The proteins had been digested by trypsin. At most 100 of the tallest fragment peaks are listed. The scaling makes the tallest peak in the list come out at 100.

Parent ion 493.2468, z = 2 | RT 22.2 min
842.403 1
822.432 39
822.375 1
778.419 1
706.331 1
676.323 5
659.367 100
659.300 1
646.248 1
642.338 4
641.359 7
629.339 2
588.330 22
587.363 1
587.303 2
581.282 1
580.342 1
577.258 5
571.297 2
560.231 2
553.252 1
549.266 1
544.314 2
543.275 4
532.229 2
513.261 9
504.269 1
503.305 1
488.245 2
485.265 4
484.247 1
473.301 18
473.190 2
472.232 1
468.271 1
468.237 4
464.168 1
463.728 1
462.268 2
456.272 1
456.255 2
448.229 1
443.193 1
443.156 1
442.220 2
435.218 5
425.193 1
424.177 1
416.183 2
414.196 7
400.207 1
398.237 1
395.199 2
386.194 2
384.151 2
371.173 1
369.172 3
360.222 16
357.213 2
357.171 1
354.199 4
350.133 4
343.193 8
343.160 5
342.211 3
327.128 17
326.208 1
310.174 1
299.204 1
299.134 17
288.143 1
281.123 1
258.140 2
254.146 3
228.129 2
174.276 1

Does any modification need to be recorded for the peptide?
No modification to report.

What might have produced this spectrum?
YYADLNVK
Posterior probability: 0.99
Runners-up: none

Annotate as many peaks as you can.
ion	m/z
y6+	659.37
y7+	822.43
y5+	588.33
y4+	473.30
b2+	327.13
a2+	299.13
y3+	360.22
y3-NH3+	343.19
ADLN internal	414.20
y6-H2O+	641.36
DLN internal	343.16
YAD internal	350.13
y6-NH3+	642.34
y3-H2O+	342.21
y5-NH3+	571.30
y4-NH3+	456.27
precursor-H2O++	484.25
b7-NH3+	822.38

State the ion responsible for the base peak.
Assignment for m/z 659.367: y6+, i.e. the last 6 residues (ADLNVK), charge 1+.

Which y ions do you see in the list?
y3, y4, y5, y6 and y7.

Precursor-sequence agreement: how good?
-12.8 ppm, based on a calculated m/z of 493.2531.